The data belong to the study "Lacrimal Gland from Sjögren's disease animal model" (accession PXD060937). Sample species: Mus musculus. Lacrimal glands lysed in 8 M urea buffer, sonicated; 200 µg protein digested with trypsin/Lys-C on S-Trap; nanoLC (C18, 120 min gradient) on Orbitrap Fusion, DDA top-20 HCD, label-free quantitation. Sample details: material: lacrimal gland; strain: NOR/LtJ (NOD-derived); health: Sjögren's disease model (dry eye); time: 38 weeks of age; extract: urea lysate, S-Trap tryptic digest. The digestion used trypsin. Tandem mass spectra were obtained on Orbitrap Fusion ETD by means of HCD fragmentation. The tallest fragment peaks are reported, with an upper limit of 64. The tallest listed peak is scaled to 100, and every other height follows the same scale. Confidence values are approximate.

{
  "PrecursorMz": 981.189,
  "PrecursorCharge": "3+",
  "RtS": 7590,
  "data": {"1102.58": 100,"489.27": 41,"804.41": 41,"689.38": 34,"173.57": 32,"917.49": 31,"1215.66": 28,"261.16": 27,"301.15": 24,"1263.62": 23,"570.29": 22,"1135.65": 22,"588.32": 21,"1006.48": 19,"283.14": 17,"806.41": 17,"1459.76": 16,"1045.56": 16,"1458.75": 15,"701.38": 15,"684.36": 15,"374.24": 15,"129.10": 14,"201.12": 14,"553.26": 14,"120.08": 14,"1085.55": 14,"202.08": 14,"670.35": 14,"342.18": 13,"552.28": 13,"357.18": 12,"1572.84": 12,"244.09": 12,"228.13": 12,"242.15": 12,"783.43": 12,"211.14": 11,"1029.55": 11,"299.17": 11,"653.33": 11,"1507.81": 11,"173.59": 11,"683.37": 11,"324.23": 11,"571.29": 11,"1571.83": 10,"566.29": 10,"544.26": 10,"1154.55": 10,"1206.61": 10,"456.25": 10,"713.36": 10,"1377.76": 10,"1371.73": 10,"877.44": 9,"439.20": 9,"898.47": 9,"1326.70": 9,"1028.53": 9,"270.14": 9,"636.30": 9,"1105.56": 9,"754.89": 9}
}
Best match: NSVSSLLSQLNNLLDQLGQLDTVDLNK
Confidence: secure
Modifications: none
Chemical formula: C125H213N35O46
Calculated mass: 2940.5404 Da
Share of listed intensity explained: 62%
Precursor neutral mass: 2940.545 Da
Peak labels: 129.10 y1-H2O+; 201.12 int. SL; 202.08 b2+; 228.13 int. LN; 242.15 int. QL; 244.09 int. DQ; 261.16 y2+; 283.14 b3-H2O+; 299.17 int. QLG; 301.15 b3+; 342.18 int. LNN; 357.18 int. LDQ; 374.24 y3+; 456.25 int. NLLD; 489.27 y4+; 570.29 b6-H2O+; 683.37 b7-H2O+; 684.36 b7-NH3+; 689.38 y6+; 701.38 b7+; 804.41 y7+; 917.49 y8+; 1028.53 y9-NH3+; 1029.55 b10+; 1045.56 y9+; 1085.55 y10-NH3+; 1102.58 y10+; 1215.66 y11+; 1326.70 y12-NH3+; 1458.75 y13+; 1459.76 y13+ isotope; 1571.83 y14+; 1572.84 y14+ isotope